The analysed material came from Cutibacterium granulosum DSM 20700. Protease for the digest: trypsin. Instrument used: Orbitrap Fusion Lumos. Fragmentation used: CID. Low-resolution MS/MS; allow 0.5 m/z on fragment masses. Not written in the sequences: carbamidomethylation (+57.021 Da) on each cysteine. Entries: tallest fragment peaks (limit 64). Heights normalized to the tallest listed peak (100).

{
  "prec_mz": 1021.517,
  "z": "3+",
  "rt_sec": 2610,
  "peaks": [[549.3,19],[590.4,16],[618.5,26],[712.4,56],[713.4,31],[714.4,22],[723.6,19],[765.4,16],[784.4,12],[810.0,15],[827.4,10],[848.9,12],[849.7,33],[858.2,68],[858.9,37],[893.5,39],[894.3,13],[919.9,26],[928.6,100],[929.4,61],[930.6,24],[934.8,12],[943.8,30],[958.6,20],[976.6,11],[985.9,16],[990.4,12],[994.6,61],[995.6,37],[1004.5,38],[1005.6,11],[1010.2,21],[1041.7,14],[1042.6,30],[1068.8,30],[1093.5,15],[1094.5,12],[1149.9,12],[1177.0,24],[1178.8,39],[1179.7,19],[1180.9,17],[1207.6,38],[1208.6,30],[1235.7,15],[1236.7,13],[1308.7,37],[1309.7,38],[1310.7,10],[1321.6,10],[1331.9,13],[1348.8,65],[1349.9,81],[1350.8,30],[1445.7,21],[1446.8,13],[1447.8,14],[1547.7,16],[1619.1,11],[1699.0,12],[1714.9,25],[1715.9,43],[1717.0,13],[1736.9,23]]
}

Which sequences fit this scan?
ILDRVDTDIHGLPATHTNVTGASECLTR
P(correct): 0.99
Next best: none found

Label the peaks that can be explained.
ion	m/z
b_8 or b_17 2+	928.6
y_16 2+	858.2
b_12	1348.8
y_9	994.6
b_6	712.4
b_10	1178.8
y_8	893.5
y_12 13C	1309.7
y_11	1207.6
y_9 13C	995.6
y_12	1308.7
b_6 13C	713.4
y_11 13C	1208.6
b_11 2+	618.5
y_16	1714.9
b_16-H2O	1736.9
y_13	1445.7
b_13 2+ or y_13 2+	723.6
y_4	549.3
b_10 13C	1179.7
y_6	765.4
b_18 2+	985.9
b_11	1235.7
b_9	1041.7
y_8 13C	894.3
b_11 13C	1236.7
y_13 13C	1446.8
b_22 2+	1149.9
y_16-H2O 2+	848.9
b_18-H2O 2+ or y_9-H2O	976.6

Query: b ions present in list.
b6, b9, b10, b11, b12, b18 and b22.